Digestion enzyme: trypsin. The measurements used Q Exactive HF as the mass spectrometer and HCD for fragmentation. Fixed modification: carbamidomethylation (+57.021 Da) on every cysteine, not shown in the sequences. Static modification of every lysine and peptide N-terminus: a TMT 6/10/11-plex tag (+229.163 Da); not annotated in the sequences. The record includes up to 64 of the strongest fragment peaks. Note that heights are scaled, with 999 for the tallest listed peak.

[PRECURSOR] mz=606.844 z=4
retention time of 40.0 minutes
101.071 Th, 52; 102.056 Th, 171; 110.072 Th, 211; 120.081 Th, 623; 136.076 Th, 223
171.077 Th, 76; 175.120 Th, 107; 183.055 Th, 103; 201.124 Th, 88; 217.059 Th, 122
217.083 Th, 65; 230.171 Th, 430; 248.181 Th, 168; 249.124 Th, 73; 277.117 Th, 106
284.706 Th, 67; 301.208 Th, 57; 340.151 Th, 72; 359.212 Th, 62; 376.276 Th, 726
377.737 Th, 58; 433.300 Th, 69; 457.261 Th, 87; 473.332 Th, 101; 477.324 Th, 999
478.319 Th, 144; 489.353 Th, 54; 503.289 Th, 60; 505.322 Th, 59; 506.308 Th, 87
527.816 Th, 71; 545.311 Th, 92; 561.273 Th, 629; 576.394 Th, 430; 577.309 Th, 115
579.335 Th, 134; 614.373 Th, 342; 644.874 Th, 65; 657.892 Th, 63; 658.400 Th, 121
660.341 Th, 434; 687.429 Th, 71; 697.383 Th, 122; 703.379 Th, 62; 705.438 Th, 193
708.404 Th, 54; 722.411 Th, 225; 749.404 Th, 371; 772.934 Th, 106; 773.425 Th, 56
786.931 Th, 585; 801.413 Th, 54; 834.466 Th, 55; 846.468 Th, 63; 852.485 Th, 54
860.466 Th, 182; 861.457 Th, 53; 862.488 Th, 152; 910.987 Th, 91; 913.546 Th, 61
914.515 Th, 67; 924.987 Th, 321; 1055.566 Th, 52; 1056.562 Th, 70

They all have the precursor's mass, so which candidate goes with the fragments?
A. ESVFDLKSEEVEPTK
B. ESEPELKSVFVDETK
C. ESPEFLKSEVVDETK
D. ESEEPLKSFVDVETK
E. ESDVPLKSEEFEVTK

E fits best. How many b and y ions does each candidate match? 5 for A, 5 for B, 4 for C, 6 for D and 13 for E.

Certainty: 0.99
Assigned peaks: 376.28 = y1 | 477.32 = y2 | 576.39 = y3 | 705.44 = y4 | 359.21 = b1 | 561.27 = b3 | 660.34 = b4 | 614.37 = b7²⁺ | 657.89 = b8²⁺ | 722.41 = b9²⁺ | 786.93 = b10²⁺ | 860.47 = b11²⁺ | 924.99 = b12²⁺ | 687.43 = y4-H2O | 201.12 = int. VT | 217.08 = int. SE | 249.12 = int. EF-CO | 277.12 = int. EF | 703.38 = int. KSEE | 102.06 = immonium E | 120.08 = immonium F | 230.17 = cleaved tag